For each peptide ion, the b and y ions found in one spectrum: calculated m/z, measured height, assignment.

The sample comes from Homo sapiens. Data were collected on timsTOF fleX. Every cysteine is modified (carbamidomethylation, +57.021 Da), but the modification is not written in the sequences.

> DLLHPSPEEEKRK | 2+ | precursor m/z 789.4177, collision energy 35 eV
431.309 54 [y(3)],
479.261 100 [b(4)],
560.352 39 [y(4)],
576.314 45 [b(5)],
915.489 36 [y(7)],
1099.574 15 [y(9)],
1147.527 32 [b(10)]

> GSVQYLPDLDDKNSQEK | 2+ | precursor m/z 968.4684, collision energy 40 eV
535.251 100 [b(5)],
648.335 87 [b(6)],
733.384 36 [y(6)],
745.388 45 [b(7)],
963.438 66 [y(8)],
1088.526 49 [b(10)],
1288.602 47 [y(11)]

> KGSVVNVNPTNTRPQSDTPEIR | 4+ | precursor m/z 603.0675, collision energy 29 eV
288.203 29 [y(2)],
372.224 28 [b(4)],
471.293 70 [b(5)],
473.235 29 [y(8)(2+)],
514.298 7 [y(4)],
585.336 100 [b(6)],
615.346 50 [y(5)],
650.336 57 [y(11)(2+)],
684.404 37 [b(7)],
707.358 85 [y(12)(2+)],
732.900 52 [b(14)(2+)],
757.882 41 [y(13)(2+)],
798.447 20 [b(8)],
806.408 70 [y(14)(2+)],
817.405 30 [y(7)],
863.429 55 [y(15)(2+)]

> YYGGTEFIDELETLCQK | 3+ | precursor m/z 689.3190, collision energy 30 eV
325.171 43 [y(5)(2+)],
327.134 28 [b(2)],
389.692 51 [y(6)(2+)],
435.202 13 [y(3)],
510.755 61 [y(8)(2+)],
542.225 77 [b(5)],
548.286 100 [y(4)],
568.269 35 [y(9)(2+)],
649.334 68 [y(5)],
671.267 17 [b(6)],
778.376 96 [y(6)],
818.336 48 [b(7)],
870.411 45 [y(15)(2+)],
891.460 71 [y(7)],
931.420 68 [b(8)],
951.943 40 [y(16)(2+)],
1020.503 48 [y(8)],
1046.447 29 [b(9)],
1135.530 35 [y(9)],
1175.489 37 [b(10)],
1288.573 37 [b(11)]

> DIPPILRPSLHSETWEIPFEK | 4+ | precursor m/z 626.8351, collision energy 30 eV
260.642 55 [y(4)(2+)],
423.224 60 [y(3)],
474.745 29 [y(7)(2+)],
520.277 100 [y(4)],
525.269 27 [y(8)(2+)],
633.361 96 [y(5)],
701.836 45 [y(11)(2+)],
728.401 55 [b(13)(2+)],
762.403 47 [y(6)],
928.471 55 [y(15)(2+)],
936.486 41 [b(16)(2+)],
948.483 27 [y(7)],
985.013 44 [y(16)(2+)],
1041.555 43 [y(17)(2+)],
1049.530 32 [y(8)],
1090.081 21 [y(18)(2+)],
1178.573 39 [y(9)],
1265.605 26 [y(10)]